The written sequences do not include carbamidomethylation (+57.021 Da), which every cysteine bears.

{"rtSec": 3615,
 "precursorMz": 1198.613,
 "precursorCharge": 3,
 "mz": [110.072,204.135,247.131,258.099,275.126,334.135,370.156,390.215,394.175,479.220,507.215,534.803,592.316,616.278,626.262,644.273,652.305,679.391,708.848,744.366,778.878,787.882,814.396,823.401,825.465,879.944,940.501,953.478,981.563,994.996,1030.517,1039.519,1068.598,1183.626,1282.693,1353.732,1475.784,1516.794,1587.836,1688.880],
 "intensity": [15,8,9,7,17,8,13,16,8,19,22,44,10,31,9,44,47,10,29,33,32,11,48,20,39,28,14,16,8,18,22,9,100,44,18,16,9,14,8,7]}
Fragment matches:
110.072 imm H
204.135 y2
247.131 internal-HH-CO
275.126 internal-HH
370.156 b3
390.215 y3
479.220 a4
507.215 b4
534.803 y9++
592.316 y10++
616.278 a5
626.262 b5-H2O
644.273 b5
652.305 b12++
708.848 b13++
744.366 b14++
778.878 b15-H2O++
787.882 b15++
814.396 b16-H2O++
823.401 b16++
825.465 y7
879.944 b17++
953.478 b18++
981.563 y8
994.996 b19-H2O++
1030.517 b20-H2O++
1039.519 b20++
1068.598 y9
1183.626 y10
1282.693 y11
1353.732 y12
1475.784 y28++
1516.794 y13
1587.836 y14
1688.880 y15
Assignment: MTHHHPTGYLGALASALFTAYAVN[Deamidated]SRPPLQWGK, almost certain, 99%
PTMs: deamidation on N24
Elemental formula: C165H245N45O44S
Share of listed intensity explained: 95%
Backbone bonds with an ion: 20 of 32
Order taken from the database: M1-H3, P6-A12, P27-Q30, G32-K33

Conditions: Species: Homo sapiens. The peptides result from digestion with trypsin. How were the ions fragmented? By HCD.